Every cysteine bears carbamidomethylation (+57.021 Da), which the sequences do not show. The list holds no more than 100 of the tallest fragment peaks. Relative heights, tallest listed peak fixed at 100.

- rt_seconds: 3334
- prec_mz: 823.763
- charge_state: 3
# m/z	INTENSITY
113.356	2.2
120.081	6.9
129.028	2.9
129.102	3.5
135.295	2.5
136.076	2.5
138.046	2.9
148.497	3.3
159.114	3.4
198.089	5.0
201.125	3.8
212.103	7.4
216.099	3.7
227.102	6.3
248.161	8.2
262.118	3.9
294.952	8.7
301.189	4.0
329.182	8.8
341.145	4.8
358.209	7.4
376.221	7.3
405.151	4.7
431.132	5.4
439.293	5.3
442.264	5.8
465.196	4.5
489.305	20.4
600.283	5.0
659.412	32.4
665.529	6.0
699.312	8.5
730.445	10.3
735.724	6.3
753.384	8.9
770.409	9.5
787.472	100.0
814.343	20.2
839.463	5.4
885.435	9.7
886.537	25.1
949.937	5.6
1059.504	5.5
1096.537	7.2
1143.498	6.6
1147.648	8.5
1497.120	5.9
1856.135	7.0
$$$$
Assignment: GSALLDNVDPNPENFVGAGIIQTK 99%
Calculated mass: 2468.2547 Da; Organism: Homo sapiens; Observed mass: 2468.267 Da; Order not fixed by the main ion series: G1-A3, D6-V8, P10-N11, P12-E13, N14-F15, G19-I20, T23-K24
Annotated peaks:
- y2+, 248.161
- y3+, 376.221
- y4+, 489.305
- y6+, 659.412
- y7+, 730.445
- y8+, 787.472
- y9+, 886.537
- y11+, 1147.648
- b3+, 216.099
- b4+, 329.182
- b5+, 442.264
- b8+, 770.409
- b9+, 885.435
- b11+, 1096.537
- y1-H2O+, 129.102
- y3-H2O+, 358.209
- b3-H2O+, 198.089
- b8-NH3+, 753.384
- a4+, 301.189
- internal-PN, 212.103
- internal-PE, 227.102
- internal-NF, 262.118
- internal-NPE, 341.145
- internal-PNPENF, 699.312
- Imm-F, 120.081

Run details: The sample was prepared from Homo sapiens. Fragmentation type: HCD.